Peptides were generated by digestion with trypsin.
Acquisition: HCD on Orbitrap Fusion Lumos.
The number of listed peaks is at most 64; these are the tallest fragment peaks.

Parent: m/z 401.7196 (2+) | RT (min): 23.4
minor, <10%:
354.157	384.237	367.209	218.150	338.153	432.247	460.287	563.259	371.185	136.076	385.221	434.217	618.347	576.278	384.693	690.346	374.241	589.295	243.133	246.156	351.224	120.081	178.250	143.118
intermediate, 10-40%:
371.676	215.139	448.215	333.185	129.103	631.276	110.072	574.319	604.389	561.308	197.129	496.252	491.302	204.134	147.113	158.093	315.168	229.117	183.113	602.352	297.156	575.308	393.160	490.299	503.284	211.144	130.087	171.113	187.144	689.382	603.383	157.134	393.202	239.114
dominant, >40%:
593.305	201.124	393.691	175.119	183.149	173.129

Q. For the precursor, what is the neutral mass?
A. 801.425 Da, which is the difference m/z − 1.00728 multiplied by 2.

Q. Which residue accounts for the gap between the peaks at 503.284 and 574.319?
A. Peak-to-peak difference 71.035; matches alanine (A), residue mass 71.037.

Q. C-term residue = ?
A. Residue: lysine (K).

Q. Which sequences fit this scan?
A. DLAAVEGK
Reliability: firm

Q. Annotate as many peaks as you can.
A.
147.113: y1
204.134: y2
432.247: y4
503.284: y5
574.319: y6
229.117: b2
129.103: y1-H2O
130.087: y1-NH3
315.168: y3-H2O
201.124: a2
393.202: precursor-NH3^2